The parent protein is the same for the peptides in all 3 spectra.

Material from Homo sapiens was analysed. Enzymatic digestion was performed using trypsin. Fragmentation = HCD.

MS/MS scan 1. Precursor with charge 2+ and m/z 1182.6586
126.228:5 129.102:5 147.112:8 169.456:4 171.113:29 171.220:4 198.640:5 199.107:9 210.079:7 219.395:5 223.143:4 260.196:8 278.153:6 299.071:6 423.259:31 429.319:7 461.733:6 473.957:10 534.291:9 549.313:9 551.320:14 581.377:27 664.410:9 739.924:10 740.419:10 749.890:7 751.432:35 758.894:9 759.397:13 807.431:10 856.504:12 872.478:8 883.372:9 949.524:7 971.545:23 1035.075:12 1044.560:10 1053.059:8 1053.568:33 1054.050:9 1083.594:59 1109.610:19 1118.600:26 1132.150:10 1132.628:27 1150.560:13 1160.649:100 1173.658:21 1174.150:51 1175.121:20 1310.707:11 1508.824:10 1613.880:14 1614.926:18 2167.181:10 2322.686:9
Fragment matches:
147.112 y1 +K
260.196 y2 +L
423.259 y3 +Y
551.320 y4 +Q
664.410 y5 +L
751.432 y6 +S
1508.824 y13
1035.075 y18(2+)
1083.594 y19(2+) +P
1132.150 y20(2+) +P
199.107 b2 +TP
549.313 b5 +PPR
856.504 b8 +PPL
1310.707 b12
1613.880 b15 +FGV
807.431 b15(2+)
971.545 b18(2+) +SLQ
1053.059 b19(2+) +Y
1109.610 b20(2+) +L
129.102 y1-H2O
534.291 y4-NH3
278.153 b3-H2O
1044.560 b19-NH3(2+)
171.113 a2
1173.658 p-H2O(2+)
1174.150 p-NH3(2+)
What it could be:
1. TPPPRPPLPTQQFGVSLQYLK (confident, 99%)

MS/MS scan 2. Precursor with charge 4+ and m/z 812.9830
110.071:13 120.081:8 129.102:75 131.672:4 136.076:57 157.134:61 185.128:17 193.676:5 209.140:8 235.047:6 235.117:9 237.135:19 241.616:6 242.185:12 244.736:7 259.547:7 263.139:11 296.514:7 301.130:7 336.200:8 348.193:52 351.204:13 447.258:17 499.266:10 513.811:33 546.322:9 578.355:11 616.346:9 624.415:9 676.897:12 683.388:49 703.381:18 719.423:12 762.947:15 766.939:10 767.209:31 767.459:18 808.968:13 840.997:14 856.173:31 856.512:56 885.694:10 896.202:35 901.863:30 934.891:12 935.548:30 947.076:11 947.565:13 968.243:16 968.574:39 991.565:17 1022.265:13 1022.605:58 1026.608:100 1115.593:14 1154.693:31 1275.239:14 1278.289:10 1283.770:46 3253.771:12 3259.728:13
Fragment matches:
351.204 y3 +FGK
616.346 y5 +HK
703.381 y6 +S
1026.608 y9 +PLI
513.811 y9(2+)
1154.693 y10 +K
840.997 y14(2+)
947.076 y16(2+) +VL
1283.770 y22(2+)
856.173 y22(3+)
901.863 y23(3+) +H
934.891 y24(3+) +V
1022.265 y26(3+) +YV
185.128 b2 +AL
348.193 b3 +Y
447.258 b4 +V
546.322 b5 +V
683.388 b6 +H
1115.593 b10
991.565 b17(2+)
129.102 y1-H2O
1275.239 y22-NH3(2+)
719.423 b13-H2O(2+)
157.134 a2
209.140 internal-VH-CO
235.117 internal-HP
237.135 internal-VH
242.185 internal-IK
263.139 internal-YV
301.130 internal-WN
336.200 internal-VVH
499.266 internal-YVVH
110.071 Imm-H
120.081 Imm-F
136.076 Imm-Y
856.512 y22(3+) 13C
What it could be:
1. ALYVVHPTSFIKVLWNILKPLISHKFGK (confident, 99%)

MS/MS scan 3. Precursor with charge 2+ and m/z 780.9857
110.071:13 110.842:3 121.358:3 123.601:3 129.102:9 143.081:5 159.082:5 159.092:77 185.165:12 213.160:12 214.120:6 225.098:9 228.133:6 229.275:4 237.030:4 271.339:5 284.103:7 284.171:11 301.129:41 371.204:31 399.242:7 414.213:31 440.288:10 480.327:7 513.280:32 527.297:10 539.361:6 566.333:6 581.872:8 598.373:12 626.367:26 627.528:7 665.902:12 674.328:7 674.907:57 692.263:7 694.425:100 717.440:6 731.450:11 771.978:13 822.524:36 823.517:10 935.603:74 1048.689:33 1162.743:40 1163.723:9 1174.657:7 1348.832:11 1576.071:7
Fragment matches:
284.171 y2 +HK
371.204 y3 +S
694.425 y6 +PLI
822.524 y7 +K
935.603 y8 +L
1048.689 y9 +I
1162.743 y10 +N
581.872 y10(2+)
1348.832 y11 +W
674.907 y11(2+)
731.450 y12(2+) +L
213.160 b2 +VL
399.242 b3 +W
513.280 b4 +N
626.367 b5 +I
129.102 y1-H2O
665.902 y11-H2O(2+)
185.165 a2
598.373 a5
771.978 p-H2O(2+)
225.098 internal-SH
228.133 internal-NI
301.129 internal-WN
414.213 internal-LWN
527.297 internal-LWNI
110.071 Imm-H
159.092 Imm-W
What it could be:
1. VLWNILKPLISHK (confident, 99%)

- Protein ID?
  Rho GTPase-activating protein 8 (ARHGAP8, P85298).

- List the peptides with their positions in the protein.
  ALYVVHPTSFIKVLWNILKPLISHKFGK (138-165), VLWNILKPLISHK (150-162), TPPPRPPLPTQQFGVSLQYLK (212-232).

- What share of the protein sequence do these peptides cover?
  Coverage 11% (49/464 residues).